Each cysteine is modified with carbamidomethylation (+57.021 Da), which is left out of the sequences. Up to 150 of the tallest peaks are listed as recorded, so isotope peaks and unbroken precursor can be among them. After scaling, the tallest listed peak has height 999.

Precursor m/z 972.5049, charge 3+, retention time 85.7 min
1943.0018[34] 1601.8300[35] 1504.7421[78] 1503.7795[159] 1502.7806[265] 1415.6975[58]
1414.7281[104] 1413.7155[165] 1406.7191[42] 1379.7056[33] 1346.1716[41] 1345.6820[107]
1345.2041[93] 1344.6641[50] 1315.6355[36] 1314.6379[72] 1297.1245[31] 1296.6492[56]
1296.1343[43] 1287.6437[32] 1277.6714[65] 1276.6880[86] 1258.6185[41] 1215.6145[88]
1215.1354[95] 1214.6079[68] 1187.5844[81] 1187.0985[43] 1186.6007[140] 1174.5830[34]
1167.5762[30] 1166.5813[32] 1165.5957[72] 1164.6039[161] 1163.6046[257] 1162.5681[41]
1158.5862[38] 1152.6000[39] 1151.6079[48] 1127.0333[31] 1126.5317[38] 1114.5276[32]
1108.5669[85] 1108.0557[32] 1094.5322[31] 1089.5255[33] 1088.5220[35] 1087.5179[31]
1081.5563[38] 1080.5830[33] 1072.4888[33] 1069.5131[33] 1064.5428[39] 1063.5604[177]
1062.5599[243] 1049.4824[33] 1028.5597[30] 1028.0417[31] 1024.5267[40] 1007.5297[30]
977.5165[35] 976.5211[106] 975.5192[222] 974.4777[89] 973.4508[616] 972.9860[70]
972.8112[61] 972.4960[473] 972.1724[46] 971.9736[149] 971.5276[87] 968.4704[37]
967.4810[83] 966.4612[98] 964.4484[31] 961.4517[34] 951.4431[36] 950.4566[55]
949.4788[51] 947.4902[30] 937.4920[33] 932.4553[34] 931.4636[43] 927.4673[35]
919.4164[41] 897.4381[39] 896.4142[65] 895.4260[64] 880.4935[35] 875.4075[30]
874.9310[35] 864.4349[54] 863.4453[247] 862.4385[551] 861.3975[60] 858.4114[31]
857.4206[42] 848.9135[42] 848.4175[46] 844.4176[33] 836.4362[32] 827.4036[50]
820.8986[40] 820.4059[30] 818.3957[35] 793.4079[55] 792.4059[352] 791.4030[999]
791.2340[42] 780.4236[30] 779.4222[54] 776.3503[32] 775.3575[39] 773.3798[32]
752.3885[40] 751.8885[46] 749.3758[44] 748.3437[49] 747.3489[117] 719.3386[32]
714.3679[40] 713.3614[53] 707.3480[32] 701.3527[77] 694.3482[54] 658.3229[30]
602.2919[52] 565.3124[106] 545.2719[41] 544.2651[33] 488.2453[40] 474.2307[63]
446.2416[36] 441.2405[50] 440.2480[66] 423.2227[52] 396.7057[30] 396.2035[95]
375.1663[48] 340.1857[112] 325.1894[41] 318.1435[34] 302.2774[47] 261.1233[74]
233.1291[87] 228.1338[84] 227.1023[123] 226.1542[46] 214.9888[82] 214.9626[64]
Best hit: VGAPYGGVCLPKDVPELTSLAPEGSVFR, confident
Theoretical neutral mass: 2914.4899 Da
Precursor error: +1.0 ppm
Explained intensity: 56%
Measured neutral mass: 2914.493 Da
Order taken from the database: V1-A3, P11-D13, P15-E16, G24-R28
Peak labels:
  226.1542 int(PK)
  227.1023 int(PE)
  228.1338 b3
  233.1291 int(PY-CO)
  261.1233 int(PY)
  318.1435 int(PYG)
  325.1894 b4
  340.1857 int(PEL)
  375.1663 int(PYGG)
  396.2035 y7++
  396.7057 y7++ 13C
  440.2480 int(PKDV)
  474.2307 int(PYGGV)
  488.2453 b5
  545.2719 b6
  565.3124 y5
  602.2919 b7
  694.3482 y6
  701.3527 b8
  707.3480 b14++
  751.8885 y14++
  752.3885 y14++ 13C
  773.3798 y7-H2O
  791.4030 y7
  792.4059 y7 13C
  793.4079 y7 13C2
  820.4059 b16++
  844.4176 y8-H2O
  861.3975 b9
  862.4385 y8
  863.4453 y8 13C
  927.4673 b18++
  972.4960 precursor+++
  974.4777 b10
  975.5192 y9
  976.5211 y9 13C
  977.5165 y9 13C2
  1028.0417 y19++
  1062.5599 y10
  1063.5604 y10 13C
  1108.0557 y20++
  1163.6046 y11
  1164.6039 y11 13C
  1214.6079 y23++
  1276.6880 y12
  1287.6437 y24-NH3++
  1296.1343 y24++
  1314.6379 b13
  1315.6355 b13 13C
  1344.6641 y25++
  1413.7155 b14
  1414.7281 b14 13C
  1502.7806 y14
  1503.7795 y14 13C
  1601.8300 y15

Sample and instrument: Sample from Ectocarpus siliculosus. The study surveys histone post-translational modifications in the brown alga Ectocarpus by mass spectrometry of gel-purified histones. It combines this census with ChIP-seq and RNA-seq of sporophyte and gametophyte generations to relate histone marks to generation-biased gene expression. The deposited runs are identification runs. The digest was prepared with trypsin. Acquired on Q Exactive HF-X with HCD.